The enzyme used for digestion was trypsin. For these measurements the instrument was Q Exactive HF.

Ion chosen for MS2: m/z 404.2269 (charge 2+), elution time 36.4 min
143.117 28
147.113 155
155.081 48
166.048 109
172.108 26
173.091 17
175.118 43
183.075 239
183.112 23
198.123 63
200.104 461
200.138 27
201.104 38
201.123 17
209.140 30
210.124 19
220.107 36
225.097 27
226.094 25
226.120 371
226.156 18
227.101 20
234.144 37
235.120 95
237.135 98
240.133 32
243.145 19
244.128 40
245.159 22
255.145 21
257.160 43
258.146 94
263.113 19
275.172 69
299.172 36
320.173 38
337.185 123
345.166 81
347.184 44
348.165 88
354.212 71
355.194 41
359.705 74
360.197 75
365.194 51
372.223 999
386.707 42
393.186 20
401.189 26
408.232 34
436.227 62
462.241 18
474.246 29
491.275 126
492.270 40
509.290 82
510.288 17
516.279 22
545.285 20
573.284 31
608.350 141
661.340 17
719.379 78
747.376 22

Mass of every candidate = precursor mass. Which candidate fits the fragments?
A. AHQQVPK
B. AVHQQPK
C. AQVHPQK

C: AQVHPQK. Looking at matched b and y ions, we get 2 for A, 4 for B and 10 for C.

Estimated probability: 0.98
Peak assignments: 147.113 -> y1, 172.108 -> a2, 183.075 -> b2-NH3, 198.123 -> PQ-CO internal, 200.104 -> b2, 209.140 -> VH-CO internal, 226.120 -> PQ internal, 235.120 -> HP internal, 237.135 -> VH internal, 255.145 -> y4++, 257.160 -> y2-H2O, 258.146 -> y2-NH3, 275.172 -> y2, 299.172 -> b3, 354.212 -> y3-H2O, 355.194 -> y3-NH3, 360.197 -> y6-NH3++, 365.194 -> QVH internal, 372.223 -> y3, 408.232 -> a4, 436.227 -> b4, 491.275 -> y4-H2O, 509.290 -> y4, 608.350 -> y5, 661.340 -> b6, 719.379 -> y6-NH3